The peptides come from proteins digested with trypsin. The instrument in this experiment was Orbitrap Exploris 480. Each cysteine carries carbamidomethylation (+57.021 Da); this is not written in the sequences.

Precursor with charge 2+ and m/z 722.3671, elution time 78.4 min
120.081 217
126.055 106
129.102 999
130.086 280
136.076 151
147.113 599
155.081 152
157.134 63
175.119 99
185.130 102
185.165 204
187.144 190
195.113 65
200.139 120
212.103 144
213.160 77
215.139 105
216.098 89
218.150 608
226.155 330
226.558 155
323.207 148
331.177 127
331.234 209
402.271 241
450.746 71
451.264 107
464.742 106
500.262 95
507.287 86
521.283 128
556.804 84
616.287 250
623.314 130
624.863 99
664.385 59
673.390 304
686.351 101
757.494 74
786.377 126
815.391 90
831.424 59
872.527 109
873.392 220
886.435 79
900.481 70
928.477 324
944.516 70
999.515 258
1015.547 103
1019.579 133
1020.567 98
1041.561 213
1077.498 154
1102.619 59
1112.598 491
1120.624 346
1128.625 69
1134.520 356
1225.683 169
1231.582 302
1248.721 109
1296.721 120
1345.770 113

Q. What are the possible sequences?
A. VLPGGFSYGDYLR [0.99]

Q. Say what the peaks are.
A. {"imm(F)": 120.081, "imm(Y)": 136.076, "y1": 175.119, "a2": 185.165, "b2": 213.160, "y3": 451.264, "y11++": 616.287, "y5": 623.314, "y6": 786.377, "y9": 1077.498, "y10": 1134.520, "y11": 1231.582}